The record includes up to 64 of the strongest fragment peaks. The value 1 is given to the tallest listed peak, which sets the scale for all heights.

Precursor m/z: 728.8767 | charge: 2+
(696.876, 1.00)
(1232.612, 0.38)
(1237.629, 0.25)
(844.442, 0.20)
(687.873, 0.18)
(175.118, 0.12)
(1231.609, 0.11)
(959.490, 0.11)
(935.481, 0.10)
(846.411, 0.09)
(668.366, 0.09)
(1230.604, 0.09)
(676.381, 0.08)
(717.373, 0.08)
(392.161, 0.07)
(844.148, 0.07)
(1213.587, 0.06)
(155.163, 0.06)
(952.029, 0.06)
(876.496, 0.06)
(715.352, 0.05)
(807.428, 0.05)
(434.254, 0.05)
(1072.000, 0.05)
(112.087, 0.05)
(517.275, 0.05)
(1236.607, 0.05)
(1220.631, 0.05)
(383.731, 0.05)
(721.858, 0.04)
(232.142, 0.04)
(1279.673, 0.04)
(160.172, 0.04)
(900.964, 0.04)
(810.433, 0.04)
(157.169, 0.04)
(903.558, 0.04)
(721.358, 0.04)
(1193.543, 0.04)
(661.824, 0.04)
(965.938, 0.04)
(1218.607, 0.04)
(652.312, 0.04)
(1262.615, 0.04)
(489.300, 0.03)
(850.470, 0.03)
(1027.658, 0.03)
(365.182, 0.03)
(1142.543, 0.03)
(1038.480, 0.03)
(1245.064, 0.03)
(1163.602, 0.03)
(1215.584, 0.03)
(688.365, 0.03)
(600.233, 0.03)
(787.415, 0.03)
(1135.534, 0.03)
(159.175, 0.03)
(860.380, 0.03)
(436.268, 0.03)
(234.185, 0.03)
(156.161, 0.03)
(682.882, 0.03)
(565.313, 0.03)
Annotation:
precursor-CH4SO++: 696.876
y1: 175.118
y8-CH4SO: 959.490
b5: 935.481
y7-CH4SO: 846.411
b3: 676.381
y6-CH4SO: 717.373
y3-NH3: 392.161
b4: 807.428
b1: 434.254
Imm-R-NH3: 112.087
Best candidate: [TMTpro]-ELEMQISM[Oxidation]R
Match confidence: fairly confident
Other candidates: none
Modified residues: a TMTpro tag on the N-terminus and oxidation on M8
Formula: C54[13C]7H106N14[15N]2O20S2
Calculated mass: 1455.7386 Da
Precursor error: +0.2 ppm
Share of listed intensity explained: 37%
Protein match: Protein RUFY3 (RUFY3, Q7L099)
Residues the ladder does not order: L2-E3, I6-M8

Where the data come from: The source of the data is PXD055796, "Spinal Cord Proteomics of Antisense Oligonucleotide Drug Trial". The biological source of the sample is Homo sapiens. Urea lysis, LysC/trypsin digestion, HLB desalting, TMT labelling with a pooled internal standard per batch, high-pH reversed-phase offline fractionation, nano C18 180-min gradient, data-dependent HCD MS/MS on Orbitrap Astral. Conditions of this sample: run type: fraction series; material: spinal cord tissue; extract: high-pH reversed-phase peptide fraction; fraction: 57. Proteins were subjected to digestion with trypsin. Acquisition: HCD on Orbitrap Astral.